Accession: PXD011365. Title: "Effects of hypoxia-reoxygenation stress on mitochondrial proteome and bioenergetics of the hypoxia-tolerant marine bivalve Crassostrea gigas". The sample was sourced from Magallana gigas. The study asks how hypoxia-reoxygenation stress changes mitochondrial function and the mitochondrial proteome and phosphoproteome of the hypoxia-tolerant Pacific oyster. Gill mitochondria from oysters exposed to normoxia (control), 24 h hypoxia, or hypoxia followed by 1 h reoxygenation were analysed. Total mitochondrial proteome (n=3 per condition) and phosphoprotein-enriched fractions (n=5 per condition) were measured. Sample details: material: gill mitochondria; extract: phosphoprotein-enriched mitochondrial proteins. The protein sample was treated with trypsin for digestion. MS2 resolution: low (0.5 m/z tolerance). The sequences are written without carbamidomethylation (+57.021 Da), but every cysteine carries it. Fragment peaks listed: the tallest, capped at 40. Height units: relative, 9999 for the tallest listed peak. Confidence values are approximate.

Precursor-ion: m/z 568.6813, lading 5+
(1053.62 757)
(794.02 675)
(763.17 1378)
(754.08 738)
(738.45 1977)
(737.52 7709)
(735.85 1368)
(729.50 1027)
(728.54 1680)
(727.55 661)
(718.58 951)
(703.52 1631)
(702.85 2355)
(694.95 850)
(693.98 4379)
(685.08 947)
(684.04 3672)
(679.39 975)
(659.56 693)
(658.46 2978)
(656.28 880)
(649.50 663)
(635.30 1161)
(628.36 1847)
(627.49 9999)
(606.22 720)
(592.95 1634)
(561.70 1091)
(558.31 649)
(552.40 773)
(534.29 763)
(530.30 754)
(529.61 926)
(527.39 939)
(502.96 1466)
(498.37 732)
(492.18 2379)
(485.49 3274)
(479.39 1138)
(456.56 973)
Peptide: LHASTKEDLEEISAMIHEAVTNESGK
Certainty: 0.90
Also possible: none found
Molecular formula: C119H195N33O45S | Monoisotopic mass: 2838.3706 Da | Mass error: -0.2 ppm | Explained intensity: 67% | Neutral mass: 2838.370 Da | Residues the ladder does not order: L1-L9, I16-A19, N22-K26
Peak annotations: 485.49 is b13+++ | 492.18 is b5-H2O or y14+++ | 498.37 is b9++ | 534.29 is y5 | 592.95 is y11++ | 627.49 is b11++ | 635.30 is y6 | 658.46 is y12++ | 684.04 is b12++ | 693.98 is y13++ | 702.85 is b19+++ | 718.58 is b13-H2O++ | 727.55 is b13++ | 735.85 is b20+++ | 737.52 is y14++ | 754.08 is b14-H2O++ | 763.17 is b14++ | 794.02 is y15++